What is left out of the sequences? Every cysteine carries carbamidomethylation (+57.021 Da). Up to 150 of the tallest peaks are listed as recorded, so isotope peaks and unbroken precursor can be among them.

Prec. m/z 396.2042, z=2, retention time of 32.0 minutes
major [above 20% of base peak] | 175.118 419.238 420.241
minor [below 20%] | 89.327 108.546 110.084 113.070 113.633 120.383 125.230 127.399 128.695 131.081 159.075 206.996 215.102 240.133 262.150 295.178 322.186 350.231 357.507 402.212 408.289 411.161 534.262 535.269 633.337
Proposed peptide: GTVDPFR
Probability correct: 99%
Molecular formula: C35H54N10O11 | Precursor mass error: -4.4 ppm | Explained intensity: 76% | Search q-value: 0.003 | Specificity: one end was not made by the enzyme | Order taken from the database: G1-T2
Explained peaks:
419.238 y3
175.118 y1
420.241 y3 iso1
131.081 a2
534.262 y4
240.133 b3-H2O
633.337 y5
215.102 internal VD
402.212 y3-NH3
159.075 b2
322.186 y2

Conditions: The proteins underwent trypsin digestion. Fragmentation was carried out by HCD, with Orbitrap Fusion Lumos as the instrument.